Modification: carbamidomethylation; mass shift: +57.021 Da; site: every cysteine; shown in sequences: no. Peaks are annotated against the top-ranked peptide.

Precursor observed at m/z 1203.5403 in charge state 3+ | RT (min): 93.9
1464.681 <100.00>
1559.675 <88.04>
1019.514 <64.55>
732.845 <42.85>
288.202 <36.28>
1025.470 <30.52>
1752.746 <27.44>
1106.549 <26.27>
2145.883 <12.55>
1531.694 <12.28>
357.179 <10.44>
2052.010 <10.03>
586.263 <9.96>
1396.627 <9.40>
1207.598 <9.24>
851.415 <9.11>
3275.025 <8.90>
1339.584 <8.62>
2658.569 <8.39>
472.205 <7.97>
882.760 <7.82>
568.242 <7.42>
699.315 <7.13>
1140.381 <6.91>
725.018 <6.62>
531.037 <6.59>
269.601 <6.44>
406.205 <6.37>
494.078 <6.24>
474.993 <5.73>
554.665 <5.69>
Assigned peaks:
288.202	y2
851.415	y7
1019.514	y9
1106.549	y10
1207.598	y11
1464.681	y13
732.845	y13++
1752.746	y16
1025.470	y19++
357.179	b3
472.205	b4
1339.584	b11
1396.627	b12
1559.675	b13
586.263	internal-PSIGCA
Top candidate: NELDYNPLHDQGYPSIGCAPCTSPAFTAEDLR (confidence 0.90)
Modified residues: only the fixed ones; Precursor error: +0.2 ppm; Share of listed intensity explained: 79%; Bonds covered: 12 of 31; Protein: Adenosine 5'-phosphosulfate reductase 1 (cysH, P94498); Protein positions: 186-217; Organism: Bacillus subtilis; Measured neutral mass: 3607.599 Da; Residues whose order the peaks leave open: N1-L3, Y5-Q11, P14-I16, G17-A19, P20-C21, P24-A25, F26-D30, L31-R32

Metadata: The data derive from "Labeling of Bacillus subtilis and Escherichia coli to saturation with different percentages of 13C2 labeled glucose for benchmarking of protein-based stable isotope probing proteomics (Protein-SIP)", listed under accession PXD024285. The study covers Escherichia coli and Bacillus subtilis subsp. subtilis 6051-HGW. The sample: strain: ATCC 6051; material: cells; medium: Bacillus minimal medium with glucose; treatment: glucose-2-13C labeling; dose: 0% 13C2 glucose (natural abundance). Cleavage enzyme: trypsin. Mass spectrometer: Q Exactive Plus. Fragmentation method: HCD.